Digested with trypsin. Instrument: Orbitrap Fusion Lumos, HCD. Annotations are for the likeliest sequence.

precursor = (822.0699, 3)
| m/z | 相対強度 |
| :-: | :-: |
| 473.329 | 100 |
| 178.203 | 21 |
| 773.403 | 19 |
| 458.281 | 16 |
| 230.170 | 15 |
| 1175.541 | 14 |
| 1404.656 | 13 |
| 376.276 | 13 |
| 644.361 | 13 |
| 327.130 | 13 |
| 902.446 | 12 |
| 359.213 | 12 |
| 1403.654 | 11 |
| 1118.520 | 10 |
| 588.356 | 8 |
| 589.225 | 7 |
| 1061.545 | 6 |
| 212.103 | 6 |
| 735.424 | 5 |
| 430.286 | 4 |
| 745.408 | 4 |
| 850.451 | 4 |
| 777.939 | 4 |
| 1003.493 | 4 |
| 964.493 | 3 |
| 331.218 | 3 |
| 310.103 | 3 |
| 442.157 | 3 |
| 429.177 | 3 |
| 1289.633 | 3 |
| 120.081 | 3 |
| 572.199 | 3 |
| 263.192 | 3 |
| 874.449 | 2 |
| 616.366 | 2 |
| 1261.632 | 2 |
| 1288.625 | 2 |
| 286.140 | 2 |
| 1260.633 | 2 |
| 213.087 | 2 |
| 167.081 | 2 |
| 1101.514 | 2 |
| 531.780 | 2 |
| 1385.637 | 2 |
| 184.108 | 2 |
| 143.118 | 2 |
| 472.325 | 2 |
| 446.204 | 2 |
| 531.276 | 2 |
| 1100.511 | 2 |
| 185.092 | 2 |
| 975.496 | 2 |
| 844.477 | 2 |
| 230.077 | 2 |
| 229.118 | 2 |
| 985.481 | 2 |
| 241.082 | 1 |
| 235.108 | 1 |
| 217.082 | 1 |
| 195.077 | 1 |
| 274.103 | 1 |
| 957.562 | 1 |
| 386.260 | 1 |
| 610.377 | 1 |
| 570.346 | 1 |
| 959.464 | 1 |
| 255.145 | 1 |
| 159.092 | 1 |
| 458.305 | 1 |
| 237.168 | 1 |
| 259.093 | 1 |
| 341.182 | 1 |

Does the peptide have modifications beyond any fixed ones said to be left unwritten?
Yes, the peptide bears a TMT 6/10/11-plex tag on the N-terminus and a TMT 6/10/11-plex tag on K17.

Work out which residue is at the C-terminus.
Lysine, i.e. K.

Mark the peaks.
m/z 376.276: y1 +K[TMT6plex]
m/z 473.329: y2 +P
m/z 237.168: y2++
m/z 588.356: y3 +D
m/z 735.424: y4 +F
m/z 850.451: y5 +D
m/z 964.493: y6 +N
m/z 1061.545: y7 +P
m/z 531.276: y7++
m/z 359.213: b1 +[TMT6plex]-E
m/z 458.281: b2 +V
m/z 644.361: b3 +W
m/z 773.403: b4 +E
m/z 902.446: b5 +E
m/z 1003.493: b6 +T
m/z 1118.520: b7 +D
m/z 1175.541: b8 +G
m/z 1288.625: b9 +L
m/z 1403.654: b10 +D
m/z 570.346: y3-H2O
m/z 985.481: b6-H2O
m/z 1100.511: b7-H2O
m/z 1385.637: b10-H2O
m/z 331.218: a1
m/z 430.286: a2
m/z 616.366: a3
m/z 745.408: a4
m/z 874.449: a5
m/z 975.496: a6
m/z 1260.633: a9
m/z 184.108: internal PN-CO
m/z 185.092: internal DP-CO
m/z 212.103: internal PN
m/z 213.087: internal DP
m/z 217.082: internal TD
m/z 229.118: internal LD
m/z 230.077: internal ND
m/z 241.082: internal EE-H2O
m/z 259.093: internal EE
m/z 274.103: internal TDG
m/z 286.140: internal DGL
m/z 327.130: internal DPN
m/z 442.157: internal DPND
m/z 589.225: internal PNDFD
m/z 120.081: imm F
m/z 159.092: imm W
m/z 230.170: cleaved tag
m/z 531.780: y7++ M+1
m/z 1101.514: b7-H2O M+1
m/z 1261.632: a9 M+1
m/z 1289.633: b9 M+1
m/z 1404.656: b10 M+1

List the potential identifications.
[TMT6plex]-EVWEETDGLDPNDFDPK[TMT6plex]
ID confidence: 99%

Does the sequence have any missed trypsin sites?
Zero.